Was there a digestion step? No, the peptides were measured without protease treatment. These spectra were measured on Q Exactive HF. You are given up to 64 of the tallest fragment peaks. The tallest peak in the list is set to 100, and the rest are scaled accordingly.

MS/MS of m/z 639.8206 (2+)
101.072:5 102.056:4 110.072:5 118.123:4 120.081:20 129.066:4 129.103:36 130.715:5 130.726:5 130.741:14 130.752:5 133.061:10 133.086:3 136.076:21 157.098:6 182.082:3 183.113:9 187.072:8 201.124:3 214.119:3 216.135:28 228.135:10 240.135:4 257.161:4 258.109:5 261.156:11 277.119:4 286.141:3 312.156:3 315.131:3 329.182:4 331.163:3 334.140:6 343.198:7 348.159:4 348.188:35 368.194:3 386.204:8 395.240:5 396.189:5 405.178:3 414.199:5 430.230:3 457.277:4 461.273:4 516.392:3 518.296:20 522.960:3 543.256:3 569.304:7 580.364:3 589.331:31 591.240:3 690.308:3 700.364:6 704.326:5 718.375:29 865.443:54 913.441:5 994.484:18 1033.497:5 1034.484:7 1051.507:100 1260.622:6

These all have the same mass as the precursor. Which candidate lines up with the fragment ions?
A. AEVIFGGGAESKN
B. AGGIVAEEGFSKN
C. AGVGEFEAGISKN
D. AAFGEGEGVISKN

C, peptide AGVGEFEAGISKN.

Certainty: 0.99
Labelled peaks: 101.072 is a2; 102.056 is imm(E); 120.081 is imm(F); 129.066 is b2; 129.103 is int. GV-CO; 133.061 is y1; 157.098 is int. GV; 183.113 is int. IS-H2O; 187.072 is int. GE; 201.124 is int. IS; 214.119 is int. GVG; 216.135 is int. SK; 228.135 is b3; 258.109 is int. EAG; 261.156 is y2; 277.119 is int. EF; 286.141 is int. VGE; 329.182 is int. AGIS; 331.163 is y3-NH3; 334.140 is int. GEF; 348.159 is int. FEA; 348.188 is y3; 386.204 is a5; 396.189 is b5-H2O; 405.178 is int. FEAG; 414.199 is b5; 461.273 is y4; 518.296 is y5; 543.256 is b6-H2O; 589.331 is y6; 690.308 is b7; 700.364 is y7-H2O; 718.375 is y7; 865.443 is y8; 913.441 is b10-H2O; 994.484 is y9; 1033.497 is y10-H2O; 1034.484 is y10-NH3; 1051.507 is y10